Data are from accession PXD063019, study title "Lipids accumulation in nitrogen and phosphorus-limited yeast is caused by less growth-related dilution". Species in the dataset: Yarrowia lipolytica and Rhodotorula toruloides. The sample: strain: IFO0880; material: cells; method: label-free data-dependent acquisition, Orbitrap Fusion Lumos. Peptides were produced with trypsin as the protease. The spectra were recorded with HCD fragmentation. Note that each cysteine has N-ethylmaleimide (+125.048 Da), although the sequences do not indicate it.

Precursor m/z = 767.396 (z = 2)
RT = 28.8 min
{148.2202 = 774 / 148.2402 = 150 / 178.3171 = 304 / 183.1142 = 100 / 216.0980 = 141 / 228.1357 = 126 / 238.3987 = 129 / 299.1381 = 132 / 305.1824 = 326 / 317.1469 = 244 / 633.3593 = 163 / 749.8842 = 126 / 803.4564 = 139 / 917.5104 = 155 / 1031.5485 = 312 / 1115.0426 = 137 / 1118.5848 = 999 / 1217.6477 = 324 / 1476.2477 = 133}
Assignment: TSQVSNNAVQTVASK [confident, 99%]
Monoisotopic mass: 1532.7794 Da; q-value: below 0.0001; Source protein: Eukaryotic translation initiation factor 2 subunit gamma (FGENESH: predicted gene_11.65, A0A061B552); Species: Rhodotorula toruloides; Precursor neutral mass: 1532.777 Da; Stretches of unproven order: T1-Q3, A8-V9, Q10-V12, A13-K15
Peak labels:
internal SQ 216.0980
internal QV 228.1357
b3-H2O 299.1381
y3 305.1824
b3 317.1469
y6 633.3593
y8 803.4564
y9 917.5104
y10 1031.5485
y11 1118.5848
y12 1217.6477